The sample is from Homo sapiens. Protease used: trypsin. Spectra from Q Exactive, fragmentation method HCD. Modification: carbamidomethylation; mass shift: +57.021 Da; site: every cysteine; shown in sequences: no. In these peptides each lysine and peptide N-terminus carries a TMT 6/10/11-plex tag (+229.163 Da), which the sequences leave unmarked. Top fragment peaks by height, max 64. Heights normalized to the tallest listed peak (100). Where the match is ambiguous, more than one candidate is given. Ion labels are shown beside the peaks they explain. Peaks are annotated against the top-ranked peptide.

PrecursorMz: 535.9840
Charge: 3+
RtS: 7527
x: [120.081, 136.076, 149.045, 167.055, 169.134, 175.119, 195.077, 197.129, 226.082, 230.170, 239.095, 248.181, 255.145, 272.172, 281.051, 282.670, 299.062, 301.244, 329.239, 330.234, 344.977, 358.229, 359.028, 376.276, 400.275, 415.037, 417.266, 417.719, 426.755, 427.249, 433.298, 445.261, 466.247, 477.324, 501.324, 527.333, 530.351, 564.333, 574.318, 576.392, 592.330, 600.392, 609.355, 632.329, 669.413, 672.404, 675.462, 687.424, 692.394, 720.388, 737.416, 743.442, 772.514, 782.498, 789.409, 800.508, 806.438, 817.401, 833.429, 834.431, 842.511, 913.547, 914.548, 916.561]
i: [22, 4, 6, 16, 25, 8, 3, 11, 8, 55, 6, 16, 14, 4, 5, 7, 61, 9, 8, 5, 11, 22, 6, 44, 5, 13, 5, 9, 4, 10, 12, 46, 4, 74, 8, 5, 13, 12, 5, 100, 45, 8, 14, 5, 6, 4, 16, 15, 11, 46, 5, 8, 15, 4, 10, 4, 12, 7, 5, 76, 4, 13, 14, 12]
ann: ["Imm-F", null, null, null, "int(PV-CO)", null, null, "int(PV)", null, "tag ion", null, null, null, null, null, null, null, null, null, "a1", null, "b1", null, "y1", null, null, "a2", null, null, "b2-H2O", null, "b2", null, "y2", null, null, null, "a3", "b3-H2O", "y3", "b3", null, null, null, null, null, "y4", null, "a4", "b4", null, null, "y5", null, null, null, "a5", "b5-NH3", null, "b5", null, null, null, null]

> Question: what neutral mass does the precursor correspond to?
1604.930 Da, obtained as 3 × (m/z − 1.00728).

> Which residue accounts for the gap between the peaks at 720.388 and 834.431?
Taking the difference yields 114.043, in agreement with asparagine (N), residue mass 114.043.

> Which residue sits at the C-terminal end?
Lysine, i.e. K.

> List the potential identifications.
- QSFQNPVVTK - 99%
Probable co-eluting peptide: VATVSLPR (2+), giving y1 175.119, y2 272.172, b2 400.275, b3 501.324, b4 600.392, y6 672.404, b5 687.424, y7 743.442, b6 800.508